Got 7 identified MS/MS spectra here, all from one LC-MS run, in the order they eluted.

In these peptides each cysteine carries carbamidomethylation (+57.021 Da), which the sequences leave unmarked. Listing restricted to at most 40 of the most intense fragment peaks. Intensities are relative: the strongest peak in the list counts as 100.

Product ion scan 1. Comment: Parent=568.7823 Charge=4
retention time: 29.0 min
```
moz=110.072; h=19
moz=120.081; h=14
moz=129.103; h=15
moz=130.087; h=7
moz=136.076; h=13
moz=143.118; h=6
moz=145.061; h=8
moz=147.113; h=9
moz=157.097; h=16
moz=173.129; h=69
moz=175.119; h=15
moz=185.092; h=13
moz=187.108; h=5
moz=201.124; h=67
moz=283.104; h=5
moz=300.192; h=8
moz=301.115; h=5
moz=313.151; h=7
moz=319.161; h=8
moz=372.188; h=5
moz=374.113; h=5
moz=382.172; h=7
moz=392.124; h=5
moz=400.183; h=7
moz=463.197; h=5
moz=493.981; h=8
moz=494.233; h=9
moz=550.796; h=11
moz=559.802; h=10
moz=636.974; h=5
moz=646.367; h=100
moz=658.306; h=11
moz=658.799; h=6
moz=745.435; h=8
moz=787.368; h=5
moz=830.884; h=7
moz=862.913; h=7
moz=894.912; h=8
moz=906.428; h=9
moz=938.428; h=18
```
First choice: SIVPSGASTGVHEALEM[+15.9949]RDGDK
Reliability: high
Not ruled out: nothing close
Precursor error: +8.8 ppm | Matched intensity: 60% | Neutral mass: 2271.100 Da | Residues whose order the peaks leave open: S1-I2, G6-A7, T9-V11, H12-D19, G20-D21
Fragment ions:
```
moz=110.072; h=19; id=H immonium
moz=120.081; h=14; id=unassigned
moz=129.103; h=15; id=y1-H2O
moz=130.087; h=7; id=y1-NH3
moz=136.076; h=13; id=unassigned
moz=143.118; h=6; id=unassigned
moz=145.061; h=8; id=int. SG
moz=147.113; h=9; id=y1
moz=157.097; h=16; id=int. GV
moz=173.129; h=69; id=a2
moz=175.119; h=15; id=unassigned
moz=185.092; h=13; id=int. PS
moz=187.108; h=5; id=unassigned
moz=201.124; h=67; id=b2
moz=283.104; h=5; id=unassigned
moz=300.192; h=8; id=b3
moz=301.115; h=5; id=unassigned
moz=313.151; h=7; id=int. PSGA
moz=319.161; h=8; id=y3
moz=372.188; h=5; id=unassigned
moz=374.113; h=5; id=unassigned
moz=382.172; h=7; id=unassigned
moz=392.124; h=5; id=unassigned
moz=400.183; h=7; id=int. PSGAS
moz=463.197; h=5; id=unassigned
moz=493.981; h=8; id=y19++++
moz=494.233; h=9; id=y19++++ M+1
moz=550.796; h=11; id=unassigned
moz=559.802; h=10; id=unassigned
moz=636.974; h=5; id=unassigned
moz=646.367; h=100; id=unassigned
moz=658.306; h=11; id=y19+++
moz=658.799; h=6; id=y11++
moz=745.435; h=8; id=unassigned
moz=787.368; h=5; id=y14++
moz=830.884; h=7; id=y15++
moz=862.913; h=7; id=y17-CH4SO++
moz=894.912; h=8; id=y17++
moz=906.428; h=9; id=y18-CH4SO++
moz=938.428; h=18; id=y18++
```

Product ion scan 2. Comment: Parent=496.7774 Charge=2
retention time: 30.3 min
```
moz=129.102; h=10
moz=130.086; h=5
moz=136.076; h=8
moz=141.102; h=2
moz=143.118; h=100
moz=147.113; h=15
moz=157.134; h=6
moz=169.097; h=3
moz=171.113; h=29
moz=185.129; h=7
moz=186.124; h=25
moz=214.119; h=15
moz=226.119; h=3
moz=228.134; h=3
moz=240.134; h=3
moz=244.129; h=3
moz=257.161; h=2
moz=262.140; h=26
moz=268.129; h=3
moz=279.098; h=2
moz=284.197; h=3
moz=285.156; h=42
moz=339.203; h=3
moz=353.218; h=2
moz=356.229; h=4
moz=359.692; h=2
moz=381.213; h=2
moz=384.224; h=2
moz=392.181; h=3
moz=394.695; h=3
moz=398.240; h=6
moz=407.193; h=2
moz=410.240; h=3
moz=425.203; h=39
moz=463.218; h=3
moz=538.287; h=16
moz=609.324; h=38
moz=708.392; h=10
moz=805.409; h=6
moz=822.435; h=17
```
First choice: GLNVAIYDK
Reliability: very high
Not ruled out: nothing close
Precursor error: +6.4 ppm | Matched intensity: 95% | Neutral mass: 991.540 Da | Residues whose order the peaks leave open: G1-L2
Fragment ions:
```
moz=129.102; h=10; id=y1-H2O
moz=130.086; h=5; id=y1-NH3
moz=136.076; h=8; id=Y immonium
moz=141.102; h=2; id=unassigned
moz=143.118; h=100; id=a2
moz=147.113; h=15; id=y1
moz=157.134; h=6; id=int. AI-CO
moz=169.097; h=3; id=unassigned
moz=171.113; h=29; id=b2
moz=185.129; h=7; id=int. AI
moz=186.124; h=25; id=int. NV-CO
moz=214.119; h=15; id=int. NV
moz=226.119; h=3; id=unassigned
moz=228.134; h=3; id=int. LN
moz=240.134; h=3; id=unassigned
moz=244.129; h=3; id=y2-H2O
moz=257.161; h=2; id=a3
moz=262.140; h=26; id=y2
moz=268.129; h=3; id=b3-NH3
moz=279.098; h=2; id=int. YD
moz=284.197; h=3; id=int. VAI
moz=285.156; h=42; id=b3
moz=339.203; h=3; id=unassigned
moz=353.218; h=2; id=unassigned
moz=356.229; h=4; id=a4
moz=359.692; h=2; id=unassigned
moz=381.213; h=2; id=unassigned
moz=384.224; h=2; id=b4
moz=392.181; h=3; id=int. IYD
moz=394.695; h=3; id=unassigned
moz=398.240; h=6; id=int. LNVA
moz=407.193; h=2; id=y3-H2O
moz=410.240; h=3; id=unassigned
moz=425.203; h=39; id=y3
moz=463.218; h=3; id=int. AIYD
moz=538.287; h=16; id=y4
moz=609.324; h=38; id=y5
moz=708.392; h=10; id=y6
moz=805.409; h=6; id=y7-NH3
moz=822.435; h=17; id=y7
```

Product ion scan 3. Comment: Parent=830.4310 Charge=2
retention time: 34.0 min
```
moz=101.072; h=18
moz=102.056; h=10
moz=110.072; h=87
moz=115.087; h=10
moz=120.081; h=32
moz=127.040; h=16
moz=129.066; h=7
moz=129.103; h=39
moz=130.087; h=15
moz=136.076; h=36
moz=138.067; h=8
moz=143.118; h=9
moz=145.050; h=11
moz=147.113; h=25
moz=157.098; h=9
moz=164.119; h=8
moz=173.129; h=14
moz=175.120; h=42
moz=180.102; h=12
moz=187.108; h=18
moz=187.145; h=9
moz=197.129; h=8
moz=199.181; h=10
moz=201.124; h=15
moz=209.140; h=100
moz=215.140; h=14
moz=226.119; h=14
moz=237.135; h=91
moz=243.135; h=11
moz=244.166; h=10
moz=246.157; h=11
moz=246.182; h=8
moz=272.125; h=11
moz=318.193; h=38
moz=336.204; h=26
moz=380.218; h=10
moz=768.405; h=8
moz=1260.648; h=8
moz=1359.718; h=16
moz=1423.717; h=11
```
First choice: HVVFGEVVEGM[+15.9949]DVVK
Reliability: high
Not ruled out: nothing close
Precursor error: +8.2 ppm | Matched intensity: 60% | Neutral mass: 1658.847 Da | Residues whose order the peaks leave open: H1-V2, F4-V7, V8-V13
Fragment ions:
```
moz=101.072; h=18; id=unassigned
moz=102.056; h=10; id=E immonium
moz=110.072; h=87; id=H immonium
moz=115.087; h=10; id=unassigned
moz=120.081; h=32; id=F immonium
moz=127.040; h=16; id=unassigned
moz=129.066; h=7; id=unassigned
moz=129.103; h=39; id=y1-H2O
moz=130.087; h=15; id=y1-NH3
moz=136.076; h=36; id=unassigned
moz=138.067; h=8; id=unassigned
moz=143.118; h=9; id=unassigned
moz=145.050; h=11; id=unassigned
moz=147.113; h=25; id=y1
moz=157.098; h=9; id=unassigned
moz=164.119; h=8; id=unassigned
moz=173.129; h=14; id=unassigned
moz=175.120; h=42; id=unassigned
moz=180.102; h=12; id=unassigned
moz=187.108; h=18; id=unassigned
moz=187.145; h=9; id=unassigned
moz=197.129; h=8; id=unassigned
moz=199.181; h=10; id=unassigned
moz=201.124; h=15; id=unassigned
moz=209.140; h=100; id=a2
moz=215.140; h=14; id=unassigned
moz=226.119; h=14; id=unassigned
moz=237.135; h=91; id=b2
moz=243.135; h=11; id=unassigned
moz=244.166; h=10; id=unassigned
moz=246.157; h=11; id=unassigned
moz=246.182; h=8; id=y2
moz=272.125; h=11; id=unassigned
moz=318.193; h=38; id=b3-H2O
moz=336.204; h=26; id=b3
moz=380.218; h=10; id=unassigned
moz=768.405; h=8; id=b7
moz=1260.648; h=8; id=y12-CH4SO
moz=1359.718; h=16; id=y13-CH4SO
moz=1423.717; h=11; id=y13
```

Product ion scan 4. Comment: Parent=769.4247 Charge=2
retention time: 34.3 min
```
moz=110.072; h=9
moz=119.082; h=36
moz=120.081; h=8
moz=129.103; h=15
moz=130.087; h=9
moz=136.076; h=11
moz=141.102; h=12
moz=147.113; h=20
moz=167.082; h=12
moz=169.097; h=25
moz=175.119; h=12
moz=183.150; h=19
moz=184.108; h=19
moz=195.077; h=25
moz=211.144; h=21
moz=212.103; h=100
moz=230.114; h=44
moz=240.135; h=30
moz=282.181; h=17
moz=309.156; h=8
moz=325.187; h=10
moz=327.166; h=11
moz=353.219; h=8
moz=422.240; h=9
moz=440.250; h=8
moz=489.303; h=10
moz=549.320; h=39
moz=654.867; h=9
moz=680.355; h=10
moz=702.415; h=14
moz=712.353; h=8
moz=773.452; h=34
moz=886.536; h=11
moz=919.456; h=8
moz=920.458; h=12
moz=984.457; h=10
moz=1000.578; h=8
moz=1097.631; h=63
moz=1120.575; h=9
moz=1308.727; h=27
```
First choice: TQPNPNIANVTAGLK
Reliability: very high
Not ruled out: nothing close
Precursor error: +5.7 ppm | Matched intensity: 56% | Neutral mass: 1536.835 Da | Residues whose order the peaks leave open: T1-Q2, N9-V10, T11-L14
Fragment ions:
```
moz=110.072; h=9; id=unassigned
moz=119.082; h=36; id=unassigned
moz=120.081; h=8; id=unassigned
moz=129.103; h=15; id=y1-H2O
moz=130.087; h=9; id=y1-NH3
moz=136.076; h=11; id=unassigned
moz=141.102; h=12; id=unassigned
moz=147.113; h=20; id=y1
moz=167.082; h=12; id=unassigned
moz=169.097; h=25; id=unassigned
moz=175.119; h=12; id=unassigned
moz=183.150; h=19; id=unassigned
moz=184.108; h=19; id=unassigned
moz=195.077; h=25; id=unassigned
moz=211.144; h=21; id=unassigned
moz=212.103; h=100; id=b2-H2O
moz=230.114; h=44; id=b2
moz=240.135; h=30; id=unassigned
moz=282.181; h=17; id=unassigned
moz=309.156; h=8; id=b3-H2O
moz=325.187; h=10; id=int. PNI
moz=327.166; h=11; id=b3
moz=353.219; h=8; id=unassigned
moz=422.240; h=9; id=unassigned
moz=440.250; h=8; id=unassigned
moz=489.303; h=10; id=y5
moz=549.320; h=39; id=y11++
moz=654.867; h=9; id=y13++
moz=680.355; h=10; id=unassigned
moz=702.415; h=14; id=y7
moz=712.353; h=8; id=unassigned
moz=773.452; h=34; id=y8
moz=886.536; h=11; id=y9
moz=919.456; h=8; id=unassigned
moz=920.458; h=12; id=unassigned
moz=984.457; h=10; id=unassigned
moz=1000.578; h=8; id=y10
moz=1097.631; h=63; id=y11
moz=1120.575; h=9; id=unassigned
moz=1308.727; h=27; id=y13
```

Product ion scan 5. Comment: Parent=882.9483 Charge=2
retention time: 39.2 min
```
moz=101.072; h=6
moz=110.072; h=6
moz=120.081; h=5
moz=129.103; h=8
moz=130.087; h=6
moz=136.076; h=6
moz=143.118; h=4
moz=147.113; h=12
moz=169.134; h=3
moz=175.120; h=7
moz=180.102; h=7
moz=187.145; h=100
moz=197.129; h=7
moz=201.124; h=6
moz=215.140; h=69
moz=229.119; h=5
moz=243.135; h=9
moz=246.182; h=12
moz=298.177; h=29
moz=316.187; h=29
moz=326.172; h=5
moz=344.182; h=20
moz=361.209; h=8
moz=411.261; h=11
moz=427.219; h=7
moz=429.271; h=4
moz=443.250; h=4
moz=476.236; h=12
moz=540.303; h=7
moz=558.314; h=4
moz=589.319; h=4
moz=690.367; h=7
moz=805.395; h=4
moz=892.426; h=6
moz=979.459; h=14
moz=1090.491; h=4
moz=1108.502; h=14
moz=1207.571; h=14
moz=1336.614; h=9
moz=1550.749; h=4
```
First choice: TITLEVESSDTIDDVK
Reliability: very high
Not ruled out: nothing close
Precursor error: +8.2 ppm | Matched intensity: 89% | Neutral mass: 1763.882 Da | Residues whose order the peaks leave open: T1-I2
Fragment ions:
```
moz=101.072; h=6; id=unassigned
moz=110.072; h=6; id=unassigned
moz=120.081; h=5; id=unassigned
moz=129.103; h=8; id=y1-H2O
moz=130.087; h=6; id=y1-NH3
moz=136.076; h=6; id=unassigned
moz=143.118; h=4; id=unassigned
moz=147.113; h=12; id=y1
moz=169.134; h=3; id=unassigned
moz=175.120; h=7; id=unassigned
moz=180.102; h=7; id=unassigned
moz=187.145; h=100; id=a2
moz=197.129; h=7; id=b2-H2O
moz=201.124; h=6; id=int. EV-CO
moz=215.140; h=69; id=b2
moz=229.119; h=5; id=int. EV
moz=243.135; h=9; id=int. LE
moz=246.182; h=12; id=y2
moz=298.177; h=29; id=b3-H2O
moz=316.187; h=29; id=b3
moz=326.172; h=5; id=unassigned
moz=344.182; h=20; id=y3-NH3
moz=361.209; h=8; id=y3
moz=411.261; h=11; id=b4-H2O
moz=427.219; h=7; id=unassigned
moz=429.271; h=4; id=b4
moz=443.250; h=4; id=int. TLEV
moz=476.236; h=12; id=y4
moz=540.303; h=7; id=b5-H2O
moz=558.314; h=4; id=b5
moz=589.319; h=4; id=y5
moz=690.367; h=7; id=y6
moz=805.395; h=4; id=y7
moz=892.426; h=6; id=y8
moz=979.459; h=14; id=y9
moz=1090.491; h=4; id=y10-H2O
moz=1108.502; h=14; id=y10
moz=1207.571; h=14; id=y11
moz=1336.614; h=9; id=y12
moz=1550.749; h=4; id=y14
```

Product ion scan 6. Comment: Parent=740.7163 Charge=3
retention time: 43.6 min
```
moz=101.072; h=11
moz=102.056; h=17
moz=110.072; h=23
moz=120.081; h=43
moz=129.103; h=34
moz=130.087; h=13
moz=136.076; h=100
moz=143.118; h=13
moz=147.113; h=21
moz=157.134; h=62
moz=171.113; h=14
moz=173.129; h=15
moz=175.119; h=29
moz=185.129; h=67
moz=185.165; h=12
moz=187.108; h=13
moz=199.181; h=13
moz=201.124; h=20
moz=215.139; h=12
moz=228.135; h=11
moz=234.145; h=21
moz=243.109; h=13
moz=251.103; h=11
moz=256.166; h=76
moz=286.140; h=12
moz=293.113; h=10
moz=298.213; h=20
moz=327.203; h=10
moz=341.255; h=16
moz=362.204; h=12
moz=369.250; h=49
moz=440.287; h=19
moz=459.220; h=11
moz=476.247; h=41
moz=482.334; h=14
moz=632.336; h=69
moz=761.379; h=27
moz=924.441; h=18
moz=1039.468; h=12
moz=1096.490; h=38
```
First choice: AIALLATNGGEIGDYEGVNQSK
Reliability: very high
Not ruled out: nothing close
Precursor error: +9.0 ppm | Matched intensity: 78% | Neutral mass: 2219.127 Da | Residues whose order the peaks leave open: A1-I2, A6-I12, G17-V18
Fragment ions:
```
moz=101.072; h=11; id=Q immonium
moz=102.056; h=17; id=E immonium
moz=110.072; h=23; id=unassigned
moz=120.081; h=43; id=unassigned
moz=129.103; h=34; id=y1-H2O
moz=130.087; h=13; id=y1-NH3
moz=136.076; h=100; id=Y immonium
moz=143.118; h=13; id=int. IG-CO
moz=147.113; h=21; id=y1
moz=157.134; h=62; id=a2
moz=171.113; h=14; id=int. IG
moz=173.129; h=15; id=unassigned
moz=175.119; h=29; id=unassigned
moz=185.129; h=67; id=b2
moz=185.165; h=12; id=unassigned
moz=187.108; h=13; id=unassigned
moz=199.181; h=13; id=unassigned
moz=201.124; h=20; id=unassigned
moz=215.139; h=12; id=unassigned
moz=228.135; h=11; id=unassigned
moz=234.145; h=21; id=y2
moz=243.109; h=13; id=int. NQ
moz=251.103; h=11; id=unassigned
moz=256.166; h=76; id=b3
moz=286.140; h=12; id=int. IGD
moz=293.113; h=10; id=int. YE
moz=298.213; h=20; id=int. IAL
moz=327.203; h=10; id=unassigned
moz=341.255; h=16; id=a4
moz=362.204; h=12; id=y3
moz=369.250; h=49; id=b4
moz=440.287; h=19; id=unassigned
moz=459.220; h=11; id=y4-NH3
moz=476.247; h=41; id=y4
moz=482.334; h=14; id=b5
moz=632.336; h=69; id=y6
moz=761.379; h=27; id=y7
moz=924.441; h=18; id=y8
moz=1039.468; h=12; id=y9
moz=1096.490; h=38; id=y10
```

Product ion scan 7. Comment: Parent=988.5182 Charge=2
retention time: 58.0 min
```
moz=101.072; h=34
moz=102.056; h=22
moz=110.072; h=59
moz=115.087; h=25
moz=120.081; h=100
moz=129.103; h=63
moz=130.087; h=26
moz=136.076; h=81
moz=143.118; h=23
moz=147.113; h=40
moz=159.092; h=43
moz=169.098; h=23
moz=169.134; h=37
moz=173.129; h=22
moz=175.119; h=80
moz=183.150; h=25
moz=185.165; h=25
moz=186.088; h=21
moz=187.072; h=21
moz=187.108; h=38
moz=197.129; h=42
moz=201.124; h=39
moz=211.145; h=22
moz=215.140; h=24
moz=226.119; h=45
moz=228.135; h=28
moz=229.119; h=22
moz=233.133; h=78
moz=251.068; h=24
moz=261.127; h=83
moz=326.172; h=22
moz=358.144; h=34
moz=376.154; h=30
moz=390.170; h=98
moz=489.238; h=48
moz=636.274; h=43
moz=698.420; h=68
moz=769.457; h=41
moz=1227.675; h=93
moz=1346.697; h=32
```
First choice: M[+15.9949]IEVM[+15.9949]LPVFDAPQNLVK
Reliability: very high
Not ruled out: nothing close
Precursor error: +3.0 ppm | Matched intensity: 69% | Neutral mass: 1975.022 Da | Residues whose order the peaks leave open: M1-I2, P7-D10, P12-V16
Fragment ions:
```
moz=101.072; h=34; id=Q immonium
moz=102.056; h=22; id=E immonium
moz=110.072; h=59; id=unassigned
moz=115.087; h=25; id=unassigned
moz=120.081; h=100; id=F immonium
moz=129.103; h=63; id=y1-H2O
moz=130.087; h=26; id=y1-NH3
moz=136.076; h=81; id=unassigned
moz=143.118; h=23; id=unassigned
moz=147.113; h=40; id=y1
moz=159.092; h=43; id=unassigned
moz=169.098; h=23; id=int. AP
moz=169.134; h=37; id=unassigned
moz=173.129; h=22; id=unassigned
moz=175.119; h=80; id=unassigned
moz=183.150; h=25; id=int. LP-CO
moz=185.165; h=25; id=unassigned
moz=186.088; h=21; id=unassigned
moz=187.072; h=21; id=int. DA
moz=187.108; h=38; id=unassigned
moz=197.129; h=42; id=b2-CH4SO
moz=201.124; h=39; id=int. EV-CO
moz=211.145; h=22; id=int. LP
moz=215.140; h=24; id=unassigned
moz=226.119; h=45; id=int. PQ
moz=228.135; h=28; id=int. NL
moz=229.119; h=22; id=int. EV
moz=233.133; h=78; id=a2
moz=251.068; h=24; id=unassigned
moz=261.127; h=83; id=b2
moz=326.172; h=22; id=b3-CH4SO
moz=358.144; h=34; id=int. EVM[+15.9949]-H2O
moz=376.154; h=30; id=int. EVM[+15.9949]
moz=390.170; h=98; id=b3
moz=489.238; h=48; id=b4
moz=636.274; h=43; id=b5
moz=698.420; h=68; id=y6
moz=769.457; h=41; id=y7
moz=1227.675; h=93; id=y11
moz=1346.697; h=32; id=unassigned
```

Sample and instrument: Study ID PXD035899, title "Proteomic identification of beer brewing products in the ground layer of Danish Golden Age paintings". Canvas samples extracted in GuHCl/TCEP/CAA/Tris at 80°C, LysC then trypsin digestion, C18 stage-tip cleanup; nanoLC C18 77 min gradient, DDA on Q Exactive HF (pilot top12, main top10) or Q Exactive HF-X. The protease used was trypsin. Mass spectrometer: Q Exactive HF. Fragmentation method: HCD.